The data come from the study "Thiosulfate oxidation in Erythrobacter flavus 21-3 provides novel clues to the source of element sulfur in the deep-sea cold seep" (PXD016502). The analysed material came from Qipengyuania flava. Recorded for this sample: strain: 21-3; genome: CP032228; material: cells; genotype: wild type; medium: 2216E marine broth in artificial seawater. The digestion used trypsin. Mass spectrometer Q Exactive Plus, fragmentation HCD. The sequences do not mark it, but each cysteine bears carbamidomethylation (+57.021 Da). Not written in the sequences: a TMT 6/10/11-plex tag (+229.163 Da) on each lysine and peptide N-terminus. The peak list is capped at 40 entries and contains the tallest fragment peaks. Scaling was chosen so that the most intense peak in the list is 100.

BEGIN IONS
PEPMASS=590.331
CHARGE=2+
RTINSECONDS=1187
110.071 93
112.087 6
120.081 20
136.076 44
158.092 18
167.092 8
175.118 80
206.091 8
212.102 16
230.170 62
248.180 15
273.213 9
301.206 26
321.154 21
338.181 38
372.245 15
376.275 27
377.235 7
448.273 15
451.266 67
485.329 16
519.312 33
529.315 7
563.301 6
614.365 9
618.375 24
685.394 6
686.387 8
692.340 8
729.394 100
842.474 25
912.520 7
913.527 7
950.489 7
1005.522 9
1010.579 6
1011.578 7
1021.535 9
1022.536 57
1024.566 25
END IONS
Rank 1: AALEDIYR, probability 99%
Modifications: only the fixed ones | Molecular formula: C50[13C]4H87N12[15N]O16 | Intensity explained: 55% | Cleavages seen: 7 of 7 | Protein match: Sigma-70 family RNA polymerase sigma factor (D0Y83_06595, A0A5P6NAJ9) | Measured neutral mass: 1178.647 Da
Ion assignments: 729.39 [b5], 175.12 [y1], 451.27 [y3], 230.17 [tag ion], 136.08 [immonium Y], 338.18 [y2], 301.21 [b1], 842.47 [b6], 321.15 [y2-NH3], 158.09 [y1-NH3], 485.33 [b3], 372.25 [b2], 273.21 [a1], 614.37 [b4], 112.09 [immonium R-NH3]